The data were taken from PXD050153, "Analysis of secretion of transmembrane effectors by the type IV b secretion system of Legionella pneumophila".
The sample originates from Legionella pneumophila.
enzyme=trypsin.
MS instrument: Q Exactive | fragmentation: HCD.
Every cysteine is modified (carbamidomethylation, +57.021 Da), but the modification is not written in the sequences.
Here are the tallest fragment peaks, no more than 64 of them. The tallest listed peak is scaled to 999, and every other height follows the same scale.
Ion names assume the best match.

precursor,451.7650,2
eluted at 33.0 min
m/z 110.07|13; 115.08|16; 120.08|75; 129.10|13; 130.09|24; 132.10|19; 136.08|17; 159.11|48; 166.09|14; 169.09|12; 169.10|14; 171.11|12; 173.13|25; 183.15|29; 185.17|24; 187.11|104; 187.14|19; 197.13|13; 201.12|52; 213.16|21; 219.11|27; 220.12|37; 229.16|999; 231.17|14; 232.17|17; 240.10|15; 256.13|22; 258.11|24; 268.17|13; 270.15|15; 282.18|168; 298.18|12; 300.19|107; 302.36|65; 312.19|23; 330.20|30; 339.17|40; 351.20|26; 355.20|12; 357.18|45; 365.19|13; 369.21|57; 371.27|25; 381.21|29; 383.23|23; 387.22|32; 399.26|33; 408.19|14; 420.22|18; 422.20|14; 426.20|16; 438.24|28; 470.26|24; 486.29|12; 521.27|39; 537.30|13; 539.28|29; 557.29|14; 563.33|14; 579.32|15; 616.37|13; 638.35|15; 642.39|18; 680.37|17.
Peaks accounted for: y1 = 132.10; y2 = 229.16; y3 = 330.20; b2 = 187.11; b3 = 300.19; b4 = 399.26; b5 = 486.29; y3-H2O = 312.19; b2-H2O = 169.10; b3-H2O = 282.18; a2 = 159.11; a4 = 371.27; int(SI-CO) = 173.13; int(IV-CO) = 185.17; int(SI) = 201.12; int(IV) = 213.16; int(SIVS) = 387.22
Best candidate: VSIVSSTPL (99%)
Modified residues: none
Theoretical neutral mass: 901.5120 Da
Mass error: +3.8 ppm
Bond coverage: 7 of 8
Measured neutral mass: 901.515 Da
Order taken from the database: V1-S2